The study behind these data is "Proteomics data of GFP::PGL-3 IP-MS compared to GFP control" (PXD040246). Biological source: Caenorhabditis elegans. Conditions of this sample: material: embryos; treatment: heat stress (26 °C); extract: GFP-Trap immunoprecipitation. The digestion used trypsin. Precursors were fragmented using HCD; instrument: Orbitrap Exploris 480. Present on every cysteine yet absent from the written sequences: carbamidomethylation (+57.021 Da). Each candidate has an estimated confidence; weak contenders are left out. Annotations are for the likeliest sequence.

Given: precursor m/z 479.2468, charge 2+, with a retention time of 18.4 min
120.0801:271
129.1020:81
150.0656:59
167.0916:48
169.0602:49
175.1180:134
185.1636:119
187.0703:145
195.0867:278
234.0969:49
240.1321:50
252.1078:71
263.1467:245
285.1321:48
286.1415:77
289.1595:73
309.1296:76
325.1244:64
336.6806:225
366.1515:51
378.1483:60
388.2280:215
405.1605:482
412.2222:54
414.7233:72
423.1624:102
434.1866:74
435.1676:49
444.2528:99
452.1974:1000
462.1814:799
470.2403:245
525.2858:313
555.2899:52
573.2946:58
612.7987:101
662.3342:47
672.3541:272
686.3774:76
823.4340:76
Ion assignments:
* 175.1180 = y1
* 289.1595 = y2
* 388.2280 = y3
* 525.2858 = y4
* 263.1467 = y4++
* 672.3541 = y5
* 336.6806 = y5++
* 414.7233 = y7++
* 187.0703 = b2
* 286.1415 = b3
* 169.0602 = b2-H2O
* 470.2403 = parent-H2O++
* 120.0801 = imm(F)
Putative peptide: EGVFHVNR
Match confidence: high
Formula: C42H64N14O12; Calculated mass: 956.4828 Da; Mass error: -3.9 ppm; Matched intensity: 36%; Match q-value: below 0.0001; Taxon: Caenorhabditis elegans